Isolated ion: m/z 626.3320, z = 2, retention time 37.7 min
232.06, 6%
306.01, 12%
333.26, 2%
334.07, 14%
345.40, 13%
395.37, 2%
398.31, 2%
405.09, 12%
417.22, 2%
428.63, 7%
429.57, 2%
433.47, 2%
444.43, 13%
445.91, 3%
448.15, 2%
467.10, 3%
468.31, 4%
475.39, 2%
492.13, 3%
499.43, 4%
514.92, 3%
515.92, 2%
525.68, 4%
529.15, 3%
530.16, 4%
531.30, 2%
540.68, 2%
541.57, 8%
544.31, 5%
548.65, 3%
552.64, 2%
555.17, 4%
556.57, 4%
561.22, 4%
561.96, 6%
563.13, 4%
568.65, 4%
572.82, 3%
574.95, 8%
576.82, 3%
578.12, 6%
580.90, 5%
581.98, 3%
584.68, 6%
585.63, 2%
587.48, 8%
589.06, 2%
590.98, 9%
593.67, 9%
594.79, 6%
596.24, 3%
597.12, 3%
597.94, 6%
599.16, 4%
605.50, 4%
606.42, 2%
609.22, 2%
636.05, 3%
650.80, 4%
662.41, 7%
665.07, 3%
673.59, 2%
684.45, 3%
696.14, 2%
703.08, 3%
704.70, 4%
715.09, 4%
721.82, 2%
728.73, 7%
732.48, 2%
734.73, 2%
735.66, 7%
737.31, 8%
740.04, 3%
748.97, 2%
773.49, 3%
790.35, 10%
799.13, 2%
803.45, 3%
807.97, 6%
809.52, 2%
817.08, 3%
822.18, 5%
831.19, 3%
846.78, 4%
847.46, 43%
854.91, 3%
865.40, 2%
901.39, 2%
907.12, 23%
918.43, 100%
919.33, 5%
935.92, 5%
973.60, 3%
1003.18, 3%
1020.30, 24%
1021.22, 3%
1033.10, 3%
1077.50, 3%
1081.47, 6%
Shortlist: {"(cam)-IYAGQM(ox)AVLGR": "high"}
Theoretical neutral mass: 1250.6441 Da | Precursor mass error: +4.2 ppm | Backbone bonds with an ion: 10 of 10 | Protein match: NADPH-dependent 3-demethoxyubiquinone 3-hydroxylase, mitochondrial (Coq7, P97478) | Measured neutral mass: 1250.649 Da | Order not shown by the fragments: none
Peaks accounted for: [(918.43, "y9"), (847.46, "y8"), (1020.30, "b9"), (907.12, "b8"), (334.07, "b2"), (444.43, "y4"), (345.40, "y3"), (306.01, "a2"), (405.09, "b3"), (790.35, "y7"), (541.57, "y10^2+"), (737.31, "b6"), (662.41, "y6"), (232.06, "y2"), (1081.47, "y10"), (919.33, "y9 M+1"), (1077.50, "b10"), (1021.22, "b9 M+1")]

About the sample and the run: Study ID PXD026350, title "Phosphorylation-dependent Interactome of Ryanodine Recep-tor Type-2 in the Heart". In terms of species, the sample is from Mus musculus. The sample: material: heart ventricle lysate. Protease used: trypsin. Instrument: LTQ Orbitrap Discovery, CID. Expect fragment mass errors of up to 0.5 m/z.